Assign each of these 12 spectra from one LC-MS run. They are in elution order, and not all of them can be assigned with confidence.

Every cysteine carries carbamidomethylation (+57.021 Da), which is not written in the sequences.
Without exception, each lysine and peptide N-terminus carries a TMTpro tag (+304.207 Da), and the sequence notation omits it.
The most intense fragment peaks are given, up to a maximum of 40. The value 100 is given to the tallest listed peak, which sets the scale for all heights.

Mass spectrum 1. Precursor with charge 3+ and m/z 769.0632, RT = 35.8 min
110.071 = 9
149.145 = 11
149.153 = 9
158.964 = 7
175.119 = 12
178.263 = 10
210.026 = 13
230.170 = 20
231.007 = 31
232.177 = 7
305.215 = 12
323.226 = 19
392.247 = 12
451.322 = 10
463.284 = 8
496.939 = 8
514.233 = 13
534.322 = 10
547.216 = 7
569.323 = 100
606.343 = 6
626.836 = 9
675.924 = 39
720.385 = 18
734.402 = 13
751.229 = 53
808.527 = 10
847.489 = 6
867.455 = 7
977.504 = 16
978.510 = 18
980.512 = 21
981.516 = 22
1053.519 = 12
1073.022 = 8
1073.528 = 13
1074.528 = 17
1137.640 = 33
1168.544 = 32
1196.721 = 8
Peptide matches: {"SAAGEFADDPCSSVKR": 0.99}
Share of listed intensity explained: 38%
Cleavages seen: 8 of 15
Organism: Mus musculus
Precursor neutral mass: 2304.168 Da
Identified fragments:
  175.119 y1 +R
  1137.640 y7
  569.323 y7^2
  626.836 y8^2 +D
  392.247 b1 +S
  463.284 b2 +A
  534.322 b3 +A
  720.385 b5 +GE
  867.455 b6 +F
  1053.519 b8 +AD
  1168.544 b9 +D
  305.215 intact tag

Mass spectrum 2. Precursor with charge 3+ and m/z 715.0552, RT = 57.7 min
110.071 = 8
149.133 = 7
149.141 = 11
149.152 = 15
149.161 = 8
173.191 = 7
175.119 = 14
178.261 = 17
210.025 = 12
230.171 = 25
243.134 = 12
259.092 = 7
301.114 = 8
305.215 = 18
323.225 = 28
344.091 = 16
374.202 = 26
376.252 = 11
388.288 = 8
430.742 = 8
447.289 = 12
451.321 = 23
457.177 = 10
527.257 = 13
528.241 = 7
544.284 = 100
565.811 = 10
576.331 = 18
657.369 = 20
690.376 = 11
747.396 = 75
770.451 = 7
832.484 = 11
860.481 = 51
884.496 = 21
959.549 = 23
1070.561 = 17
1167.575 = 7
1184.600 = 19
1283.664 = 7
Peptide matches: {"AAENGLVNGENLIPNGTR": 0.99}
Share of listed intensity explained: 63%
Cleavages seen: 13 of 17
Organism: Mus musculus
Precursor neutral mass: 2142.144 Da
Identified fragments:
  175.119 y1 +R
  544.284 y5
  657.369 y6 +I
  770.451 y7 +L
  884.496 y8 +N
  1070.561 y10 +GE
  1184.600 y11 +N
  1283.664 y12 +V
  376.252 b1 +A
  447.289 b2 +A
  576.331 b3 +E
  690.376 b4 +N
  747.396 b5 +G
  860.481 b6 +L
  959.549 b7 +V
  527.257 y5-NH3
  1167.575 y11-NH3
  832.484 a6
  301.114 internal-ENG
  305.215 intact tag

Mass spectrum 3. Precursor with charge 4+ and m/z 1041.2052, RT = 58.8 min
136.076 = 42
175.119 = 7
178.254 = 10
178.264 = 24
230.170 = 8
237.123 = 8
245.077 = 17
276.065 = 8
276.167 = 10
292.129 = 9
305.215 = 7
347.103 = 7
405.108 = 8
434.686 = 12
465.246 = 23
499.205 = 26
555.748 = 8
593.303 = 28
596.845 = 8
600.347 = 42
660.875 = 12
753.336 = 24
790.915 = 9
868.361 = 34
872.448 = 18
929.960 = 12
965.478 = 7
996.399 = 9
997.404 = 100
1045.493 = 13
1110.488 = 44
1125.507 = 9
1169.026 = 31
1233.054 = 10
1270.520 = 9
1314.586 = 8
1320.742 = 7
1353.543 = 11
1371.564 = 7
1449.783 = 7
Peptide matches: {"CQCDELCTYYQSCCADYMEQCKPQVTR": 0.99}
Share of listed intensity explained: 83%
Cleavages seen: 23 of 26
Organism: Mus musculus
Precursor neutral mass: 4160.792 Da
Identified fragments:
  175.119 y1 +R
  276.167 y2 +T
  600.347 y5 +PQV
  596.845 y7^2 +CK
  1320.742 y8 +Q
  660.875 y8^2
  1449.783 y9 +E
  790.915 y10^2 +M
  872.448 y11^2 +Y
  929.960 y12^2 +D
  965.478 y13^2 +A
  1045.493 y14^2 +C
  1125.507 y15^2 +C
  1169.026 y16^2 +S
  1233.054 y17^2 +Q
  1314.586 y18^2 +Y
  465.246 b1 +C
  593.303 b2 +Q
  753.336 b3 +C
  868.361 b4 +D
  997.404 b5 +E
  1110.488 b6 +L
  1270.520 b7 +C
  1371.564 b8 +T
  245.077 internal-DE
  276.065 internal-CD
  292.129 internal-YQ
  347.103 internal-CAD
  405.108 internal-CDE
  136.076 imm(Y)
  305.215 intact tag

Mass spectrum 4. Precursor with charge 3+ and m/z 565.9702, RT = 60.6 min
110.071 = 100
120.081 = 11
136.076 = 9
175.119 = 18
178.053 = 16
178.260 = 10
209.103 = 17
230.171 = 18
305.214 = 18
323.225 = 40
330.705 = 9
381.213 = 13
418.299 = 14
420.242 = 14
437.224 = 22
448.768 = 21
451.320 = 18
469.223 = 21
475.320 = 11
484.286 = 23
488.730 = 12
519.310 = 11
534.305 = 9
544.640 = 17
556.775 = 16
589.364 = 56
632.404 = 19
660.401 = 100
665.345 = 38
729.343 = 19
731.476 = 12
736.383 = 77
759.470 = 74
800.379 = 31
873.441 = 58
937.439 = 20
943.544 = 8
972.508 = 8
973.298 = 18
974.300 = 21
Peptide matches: {"LGNAVHAMIM[+15.9949]YR": 0.70, "LGNAVHAM[+15.9949]IMYR": 0.30}
Organism: Mus musculus
Precursor neutral mass: 1694.889 Da
Identified fragments (top candidate):
  175.119 y1 +R
  729.343 y5
  800.379 y6 +A
  937.439 y7 +H
  469.223 y7^2
  418.299 b1 +L
  475.320 b2 +G
  589.364 b3 +N
  660.401 b4 +A
  759.470 b5 +V
  448.768 b6^2 +H
  484.286 b7^2 +A
  534.305 y4-CH4SO
  665.345 y5-CH4SO
  736.383 y6-CH4SO
  873.441 y7-CH4SO
  437.224 y7-CH4SO^2
  972.508 y8-CH4SO
  632.404 a4
  731.476 a5
  544.640 prec-CH4SO^3
  209.103 internal-HA
  110.071 imm(H)
  136.076 imm(Y)
  305.214 intact tag

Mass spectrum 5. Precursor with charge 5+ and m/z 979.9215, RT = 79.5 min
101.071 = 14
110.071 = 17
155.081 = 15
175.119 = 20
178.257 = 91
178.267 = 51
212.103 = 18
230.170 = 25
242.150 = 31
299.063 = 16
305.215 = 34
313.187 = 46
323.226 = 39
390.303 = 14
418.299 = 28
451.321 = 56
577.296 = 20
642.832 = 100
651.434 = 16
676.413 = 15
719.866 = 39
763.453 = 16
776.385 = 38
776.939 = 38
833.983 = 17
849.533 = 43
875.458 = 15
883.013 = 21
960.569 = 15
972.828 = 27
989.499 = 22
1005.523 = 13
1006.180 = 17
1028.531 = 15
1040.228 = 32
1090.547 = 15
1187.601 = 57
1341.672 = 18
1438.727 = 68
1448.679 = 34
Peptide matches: {"LQAIHLEGEKEIVIYQDDLEGDVQIPGPPTNVQASEVSR": 0.90}
Share of listed intensity explained: 53%
Cleavages seen: 11 of 38
Organism: Mus musculus
Precursor neutral mass: 4894.571 Da
Identified fragments:
  175.119 y1 +R
  577.296 y5
  776.385 y7 +QA
  875.458 y8 +V
  989.499 y9 +N
  1090.547 y10 +T
  1187.601 y11 +P
  642.832 y12^2 +P
  1341.672 y13 +G
  1438.727 y14 +P
  719.866 y14^2
  418.299 b1 +L
  849.533 b5-H2O
  390.303 a1
  155.081 internal-PG
  242.150 internal-QI
  313.187 internal-QAI
  101.071 imm(Q)
  110.071 imm(H)
  305.215 intact tag

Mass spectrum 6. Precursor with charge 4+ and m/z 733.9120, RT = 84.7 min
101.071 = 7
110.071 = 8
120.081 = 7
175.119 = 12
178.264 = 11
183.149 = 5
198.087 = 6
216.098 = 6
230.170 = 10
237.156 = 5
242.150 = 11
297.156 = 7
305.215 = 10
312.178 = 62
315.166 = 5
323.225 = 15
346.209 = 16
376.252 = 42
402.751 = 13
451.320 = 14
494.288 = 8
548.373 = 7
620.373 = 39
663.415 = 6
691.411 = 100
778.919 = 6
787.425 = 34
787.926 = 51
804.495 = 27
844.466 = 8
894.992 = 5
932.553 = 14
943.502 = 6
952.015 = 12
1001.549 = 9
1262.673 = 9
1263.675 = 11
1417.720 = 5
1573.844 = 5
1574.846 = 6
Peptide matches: {"APFALQVNTLPLNFDKAGDHR": 0.90}
Share of listed intensity explained: 75%
Cleavages seen: 9 of 20
Organism: Mus musculus
Precursor neutral mass: 2931.619 Da
Identified fragments:
  175.119 y1 +R
  312.178 y2 +H
  494.288 y6^2
  1573.844 y11
  787.425 y11^2
  376.252 b1 +A
  620.373 b3 +PF
  691.411 b4 +A
  804.495 b5 +L
  932.553 b6 +Q
  778.919 y11-NH3^2
  663.415 a4
  198.087 internal-NT-H2O
  216.098 internal-NT
  242.150 internal-LQ
  297.156 internal-VNT-H2O
  315.166 internal-VNT
  101.071 imm(Q)
  110.071 imm(H)
  120.081 imm(F)
  305.215 intact tag
  787.926 y11^2+i
  1574.846 y11+i

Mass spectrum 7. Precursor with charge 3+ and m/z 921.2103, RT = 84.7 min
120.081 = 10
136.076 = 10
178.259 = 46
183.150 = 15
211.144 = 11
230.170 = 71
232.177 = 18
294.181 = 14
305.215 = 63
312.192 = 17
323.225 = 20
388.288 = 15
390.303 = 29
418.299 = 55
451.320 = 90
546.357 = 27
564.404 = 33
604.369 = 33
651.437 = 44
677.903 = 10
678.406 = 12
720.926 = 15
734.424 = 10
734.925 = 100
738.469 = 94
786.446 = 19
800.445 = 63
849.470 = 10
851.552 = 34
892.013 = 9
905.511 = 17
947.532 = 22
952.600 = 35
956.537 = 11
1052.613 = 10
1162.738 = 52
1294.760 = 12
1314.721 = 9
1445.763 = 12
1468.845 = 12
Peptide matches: {"LQGGKDFNMPLTISSLK": 0.99}
Share of listed intensity explained: 75%
Cleavages seen: 12 of 16
Organism: Mus musculus
Precursor neutral mass: 2760.609 Da
Identified fragments:
  451.320 y1 +K
  564.404 y2 +L
  651.437 y3 +S
  738.469 y4 +S
  851.552 y5 +I
  952.600 y6 +T
  1162.738 y8 +PL
  418.299 b1 +L
  546.357 b2 +Q
  604.369 b6^2
  677.903 b7^2 +F
  1468.845 b8 +N
  734.925 b8^2
  800.445 b9^2 +M
  905.511 b11^2 +PL
  947.532 b12-NH3^2
  390.303 a1
  183.150 internal-PL-CO
  211.144 internal-PL
  294.181 internal-PLT-H2O
  312.192 internal-PLT
  120.081 imm(F)
  305.215 intact tag
  678.406 b7^2+i

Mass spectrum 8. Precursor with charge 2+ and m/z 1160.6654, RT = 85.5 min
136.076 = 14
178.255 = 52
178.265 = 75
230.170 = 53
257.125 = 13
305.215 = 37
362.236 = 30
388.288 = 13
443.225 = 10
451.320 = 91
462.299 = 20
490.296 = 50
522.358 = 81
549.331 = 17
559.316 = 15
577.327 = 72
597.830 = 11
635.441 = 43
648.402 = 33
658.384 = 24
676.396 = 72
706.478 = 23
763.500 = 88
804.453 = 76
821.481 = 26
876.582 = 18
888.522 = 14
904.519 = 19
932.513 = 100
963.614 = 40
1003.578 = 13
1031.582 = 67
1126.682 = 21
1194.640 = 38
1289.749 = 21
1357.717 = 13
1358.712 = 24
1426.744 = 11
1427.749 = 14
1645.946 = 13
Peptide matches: {"GQSVQQVYYSIGALAK": 0.99}
Share of listed intensity explained: 80%
Cleavages seen: 15 of 15
Organism: Mus musculus
Precursor neutral mass: 2319.316 Da
Identified fragments:
  451.320 y1 +K
  522.358 y2 +A
  635.441 y3 +L
  706.478 y4 +A
  763.500 y5 +G
  876.582 y6 +I
  963.614 y7 +S
  1126.682 y8 +Y
  1289.749 y9 +Y
  362.236 b1 +G
  490.296 b2 +Q
  577.327 b3 +S
  676.396 b4 +V
  804.453 b5 +Q
  932.513 b6 +Q
  1031.582 b7 +V
  1194.640 b8 +Y
  1357.717 b9 +Y
  559.316 b3-H2O
  658.384 b4-H2O
  1426.744 b10-H2O
  462.299 a2
  549.331 a3
  648.402 a4
  904.519 a6
  257.125 internal-QQ
  443.225 internal-QSVQ
  136.076 imm(Y)
  305.215 intact tag
  1427.749 b10-H2O+i

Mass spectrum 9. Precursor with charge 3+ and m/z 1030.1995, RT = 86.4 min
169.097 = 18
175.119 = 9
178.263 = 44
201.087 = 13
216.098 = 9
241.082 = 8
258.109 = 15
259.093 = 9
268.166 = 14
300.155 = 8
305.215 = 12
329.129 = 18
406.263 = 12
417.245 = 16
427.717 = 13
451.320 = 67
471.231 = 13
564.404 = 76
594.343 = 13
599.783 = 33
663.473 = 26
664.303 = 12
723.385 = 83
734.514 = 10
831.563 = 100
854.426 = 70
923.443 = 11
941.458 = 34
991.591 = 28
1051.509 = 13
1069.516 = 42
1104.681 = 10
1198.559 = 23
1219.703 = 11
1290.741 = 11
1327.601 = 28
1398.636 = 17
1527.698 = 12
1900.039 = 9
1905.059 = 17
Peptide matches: {"TSTEMSQEEAEGTLADLCPAVLK": 0.99}
Share of listed intensity explained: 82%
Cleavages seen: 18 of 22
Organism: Mus musculus
Precursor neutral mass: 3087.577 Da
Identified fragments:
  451.320 y1 +K
  564.404 y2 +L
  663.473 y3 +V
  734.514 y4 +A
  831.563 y5 +P
  991.591 y6 +C
  1104.681 y7 +L
  1219.703 y8 +D
  1290.741 y9 +A
  406.263 b1 +T
  594.343 b3 +ST
  723.385 b4 +E
  854.426 b5 +M
  941.458 b6 +S
  1069.516 b7 +Q
  1198.559 b8 +E
  1327.601 b9 +E
  1398.636 b10 +A
  923.443 b6-H2O
  1051.509 b7-H2O
  169.097 internal-PA
  201.087 internal-EA
  216.098 internal-SQ
  241.082 internal-EE-H2O
  258.109 internal-QE
  259.093 internal-EE
  268.166 internal-PAV
  300.155 internal-LAD
  329.129 internal-CPA
  305.215 intact tag

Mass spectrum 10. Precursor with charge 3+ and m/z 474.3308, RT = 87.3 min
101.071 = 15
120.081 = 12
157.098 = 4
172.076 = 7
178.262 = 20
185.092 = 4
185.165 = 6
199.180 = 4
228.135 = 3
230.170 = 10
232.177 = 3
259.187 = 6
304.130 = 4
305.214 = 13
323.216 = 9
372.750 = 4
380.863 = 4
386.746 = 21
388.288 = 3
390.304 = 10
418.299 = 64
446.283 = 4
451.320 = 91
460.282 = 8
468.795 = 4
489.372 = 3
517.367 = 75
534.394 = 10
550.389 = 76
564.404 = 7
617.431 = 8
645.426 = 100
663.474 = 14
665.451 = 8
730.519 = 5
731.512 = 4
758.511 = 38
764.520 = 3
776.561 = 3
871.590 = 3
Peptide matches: {"LVQLLVK": 0.99}
Share of listed intensity explained: 76%
Cleavages seen: 6 of 6
Organism: Mus musculus
Precursor neutral mass: 1419.971 Da
Identified fragments:
  451.320 y1 +K
  550.389 y2 +V
  663.474 y3 +L
  776.561 y4 +L
  418.299 b1 +L
  517.367 b2 +V
  645.426 b3 +Q
  758.511 b4 +L
  871.590 b5 +L
  390.304 a1
  489.372 a2
  617.431 a3
  730.519 a4
  228.135 internal-VQ
  101.071 imm(Q)
  305.214 intact tag

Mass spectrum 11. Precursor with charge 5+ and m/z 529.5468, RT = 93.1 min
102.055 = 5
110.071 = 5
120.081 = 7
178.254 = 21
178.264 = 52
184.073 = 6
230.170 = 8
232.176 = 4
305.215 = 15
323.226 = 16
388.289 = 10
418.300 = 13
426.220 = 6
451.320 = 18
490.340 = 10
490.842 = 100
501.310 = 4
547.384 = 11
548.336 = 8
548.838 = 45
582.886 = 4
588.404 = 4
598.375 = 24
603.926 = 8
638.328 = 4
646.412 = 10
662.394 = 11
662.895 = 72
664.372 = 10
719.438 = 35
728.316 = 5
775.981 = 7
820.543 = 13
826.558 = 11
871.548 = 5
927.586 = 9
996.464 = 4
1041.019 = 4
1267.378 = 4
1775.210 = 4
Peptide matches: {"LMDKVELLLPKK": 0.99}
Share of listed intensity explained: 60%
Cleavages seen: 9 of 11
Organism: Mus musculus
Precursor neutral mass: 2642.698 Da
Identified fragments:
  451.320 y1 +K
  490.842 y3^2 +PK
  547.384 y4^2 +L
  603.926 y5^2 +L
  418.300 b1 +L
  664.372 b3 +MD
  548.838 b4^2 +K
  598.375 b5^2 +V
  662.895 b6^2 +E
  719.438 b7^2 +L
  775.981 b8^2 +L
  548.336 internal-DK
  102.055 imm(E)
  305.215 intact tag

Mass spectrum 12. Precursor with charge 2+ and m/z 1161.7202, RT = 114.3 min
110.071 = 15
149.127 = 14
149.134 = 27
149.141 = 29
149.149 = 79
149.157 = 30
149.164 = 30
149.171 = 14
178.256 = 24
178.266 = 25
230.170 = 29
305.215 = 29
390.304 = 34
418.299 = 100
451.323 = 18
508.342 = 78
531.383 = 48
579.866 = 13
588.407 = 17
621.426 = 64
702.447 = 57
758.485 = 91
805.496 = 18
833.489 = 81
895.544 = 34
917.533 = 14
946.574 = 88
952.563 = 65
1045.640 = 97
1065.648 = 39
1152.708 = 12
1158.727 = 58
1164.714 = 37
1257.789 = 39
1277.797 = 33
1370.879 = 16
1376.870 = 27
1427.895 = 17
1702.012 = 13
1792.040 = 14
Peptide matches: {"LLGNMIVIVLGHHLGK": 0.99}
Share of listed intensity explained: 78%
Cleavages seen: 15 of 15
Precursor neutral mass: 2321.426 Da
Identified fragments:
  451.323 y1 +K
  508.342 y2 +G
  621.426 y3 +L
  758.485 y4 +H
  895.544 y5 +H
  952.563 y6 +G
  1065.648 y7 +L
  1164.714 y8 +V
  1277.797 y9 +I
  1376.870 y10 +V
  418.299 b1 +L
  531.383 b2 +L
  588.407 b3 +G
  702.447 b4 +N
  833.489 b5 +M
  946.574 b6 +I
  1045.640 b7 +V
  1158.727 b8 +I
  1257.789 b9 +V
  1370.879 b10 +L
  1427.895 b11 +G
  1702.012 b13 +HH
  390.304 a1
  805.496 a5
  1152.708 prec-H2O^2
  110.071 imm(H)
  305.215 intact tag

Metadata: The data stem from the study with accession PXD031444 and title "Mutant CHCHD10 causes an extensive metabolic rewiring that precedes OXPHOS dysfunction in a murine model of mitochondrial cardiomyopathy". The material is from Mus musculus. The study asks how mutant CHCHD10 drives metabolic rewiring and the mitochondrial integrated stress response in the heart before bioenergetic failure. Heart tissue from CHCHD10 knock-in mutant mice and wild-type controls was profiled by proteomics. Protease: trypsin. Tandem mass spectra were obtained on Orbitrap Fusion Lumos by means of HCD fragmentation.